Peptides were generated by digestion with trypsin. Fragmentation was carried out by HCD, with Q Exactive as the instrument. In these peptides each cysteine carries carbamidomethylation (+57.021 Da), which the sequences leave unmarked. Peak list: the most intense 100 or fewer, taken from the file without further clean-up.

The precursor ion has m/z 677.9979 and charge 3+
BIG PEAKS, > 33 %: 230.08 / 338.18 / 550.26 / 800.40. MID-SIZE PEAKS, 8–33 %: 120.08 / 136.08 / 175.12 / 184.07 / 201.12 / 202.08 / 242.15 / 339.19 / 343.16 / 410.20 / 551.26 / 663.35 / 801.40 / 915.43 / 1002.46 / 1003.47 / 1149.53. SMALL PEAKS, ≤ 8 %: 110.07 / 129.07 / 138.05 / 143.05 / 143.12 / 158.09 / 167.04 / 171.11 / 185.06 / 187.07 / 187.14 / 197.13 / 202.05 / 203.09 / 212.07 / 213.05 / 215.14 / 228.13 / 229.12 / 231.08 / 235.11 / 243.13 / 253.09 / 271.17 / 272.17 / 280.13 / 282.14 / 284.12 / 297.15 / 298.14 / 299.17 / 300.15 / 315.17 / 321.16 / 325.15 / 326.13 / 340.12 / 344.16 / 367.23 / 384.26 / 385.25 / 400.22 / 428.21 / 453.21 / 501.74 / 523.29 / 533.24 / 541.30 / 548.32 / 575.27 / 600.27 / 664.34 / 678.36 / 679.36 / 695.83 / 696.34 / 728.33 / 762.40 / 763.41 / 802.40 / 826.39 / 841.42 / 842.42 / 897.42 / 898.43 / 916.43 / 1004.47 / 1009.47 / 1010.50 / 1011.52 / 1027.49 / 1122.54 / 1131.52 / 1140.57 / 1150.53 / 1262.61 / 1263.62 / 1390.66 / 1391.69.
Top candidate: NDIEGLGALFSN(+0.98)HIPDYR (confidence 0.99)
Modifications: deamidation on N12
Calculated mass: 2030.9698 Da
Share of listed intensity explained: 79%
Backbone bonds with an ion: 13 of 17
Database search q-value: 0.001
Peaks accounted for: 338.18 [y2], 230.08 [b2], 550.26 [y4], 800.40 [y6], 343.16 [b3], 120.08 [imm. F], 1002.46 [y8], 202.08 [a2], 1149.53 [y9], 663.35 [y5], 915.43 [y7], 339.19 [y2 isotope], 801.40 [y6 isotope], 551.26 [y4 isotope], 175.12 [y1], 242.15 [internal LGA], 1003.47 [y8 isotope], 136.08 [imm. Y], 201.12 [internal DI-CO], 1150.53 [y9 isotope], 299.17 [internal GLGA], 300.15 [internal IEG], 231.08 [b2 isotope], 453.21 [y3], 916.43 [y7 isotope], 1262.61 [y10], 326.13 [b3-NH3], 215.14 [internal IE-CO], 228.13 [internal GLG], 212.07 [b2-H2O], 802.40 [y6 2nd isotope], 243.13 [internal IE], 325.15 [b3-H2O], 110.07 [imm. H], 187.07 [internal EG], 696.34 [y12 2+ isotope], 1390.66 [y12], 695.83 [y12 2+], 575.27 [y9 2+], 213.05 [b2-NH3], 171.11 [internal GL], 898.43 [y7-H2O isotope], 143.12 [internal GL-CO], 203.09 [a2 isotope], 1131.52 [y9-H2O], 315.17 [a3], 897.42 [y7-H2O], 340.12 [internal SN(+0.98)H], 229.12 [internal DI], 501.74 [y8 2+], 235.11 [internal FS], 282.14 [internal IEG-H2O], 533.24 [y4-NH3], 129.07 [internal GA], 321.16 [y2-NH3], 1004.47 [y8 2nd isotope], 344.16 [b3 isotope], 253.09 [internal N(+0.98)H], 158.09 [y1-NH3]